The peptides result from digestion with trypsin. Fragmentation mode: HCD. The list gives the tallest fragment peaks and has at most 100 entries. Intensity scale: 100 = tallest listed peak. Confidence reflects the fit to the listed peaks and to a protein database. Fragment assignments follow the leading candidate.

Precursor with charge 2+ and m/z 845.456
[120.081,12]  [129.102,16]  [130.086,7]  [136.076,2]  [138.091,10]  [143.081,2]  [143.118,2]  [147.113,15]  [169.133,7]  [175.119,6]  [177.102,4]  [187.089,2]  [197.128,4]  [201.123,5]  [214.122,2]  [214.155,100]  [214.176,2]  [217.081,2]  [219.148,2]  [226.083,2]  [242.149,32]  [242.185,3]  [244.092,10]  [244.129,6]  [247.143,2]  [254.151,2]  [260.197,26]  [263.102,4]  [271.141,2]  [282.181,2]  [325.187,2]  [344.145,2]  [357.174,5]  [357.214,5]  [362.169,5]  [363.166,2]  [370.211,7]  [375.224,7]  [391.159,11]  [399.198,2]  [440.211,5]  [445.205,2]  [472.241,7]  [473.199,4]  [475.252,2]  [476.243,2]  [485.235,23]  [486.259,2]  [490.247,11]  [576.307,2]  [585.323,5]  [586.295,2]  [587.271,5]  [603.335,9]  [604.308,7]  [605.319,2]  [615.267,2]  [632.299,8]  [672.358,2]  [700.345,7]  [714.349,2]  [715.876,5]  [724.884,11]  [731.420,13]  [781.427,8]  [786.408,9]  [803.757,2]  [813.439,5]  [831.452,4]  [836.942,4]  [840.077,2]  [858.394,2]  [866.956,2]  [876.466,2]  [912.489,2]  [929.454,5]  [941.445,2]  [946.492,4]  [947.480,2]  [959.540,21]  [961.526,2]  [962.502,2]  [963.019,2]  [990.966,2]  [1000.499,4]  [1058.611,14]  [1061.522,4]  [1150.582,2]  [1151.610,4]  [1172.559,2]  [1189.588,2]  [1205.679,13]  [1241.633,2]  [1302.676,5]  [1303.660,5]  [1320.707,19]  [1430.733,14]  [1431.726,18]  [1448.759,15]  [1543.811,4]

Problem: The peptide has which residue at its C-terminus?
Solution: Lysine, K.

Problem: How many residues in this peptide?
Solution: 14 residues.

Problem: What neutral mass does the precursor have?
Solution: 1688.897 Da = 2 × (m/z − 1.00728).

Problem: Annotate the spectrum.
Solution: y1 +K (147.113); y2 +L (260.197); y3 +D (375.224); y4 +D (490.247); y5 +I (603.335); y6 +K (731.420); y8 +ID (959.540); y9 +V (1058.611); y10 +F (1205.679); y11 +D (1320.707); y12 +Q (1448.759); y12^2+ (724.884); y13^2+ +L (781.427); b2 +[Carbamidomethyl]-AL (242.149); b3 +Q (370.211); b4 +D (485.235); b5 +F (632.299); b12 (1430.733); b13 +L (1543.811); y1-H2O (129.102); y1-NH3 (130.086); y2-H2O (242.185); y3-H2O (357.214); y4-H2O (472.241); y5-H2O (585.323); y11-H2O (1302.676); y11-NH3 (1303.660); y12-NH3 (1431.726); b6-NH3 (714.349); a2 (214.155); a5 (604.308); precursor-NH3^2+ (836.942); internal-FV-CO (219.148); internal-QD (244.092); internal-DK (244.129); internal-FV (247.143); internal-DF (263.102); internal-IDD (344.145); internal-LQD (357.174); internal-DFV (362.169); internal-QDF (391.159); internal-DFVI (475.252); imm F (120.081)

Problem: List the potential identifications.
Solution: {"[Carbamidomethyl]-ALQDFVIDKIDDLK": 0.85}

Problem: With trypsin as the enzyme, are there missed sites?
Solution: 1 missed, following K9.

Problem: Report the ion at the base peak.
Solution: m/z 214.155 is a2: the first 2 residues (AL), charge 1+, minus CO.

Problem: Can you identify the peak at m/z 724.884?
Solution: The identity of the m/z 724.884 peak is y12^2+: the last 12 residues (QDFVIDKIDDLK), charge 2+.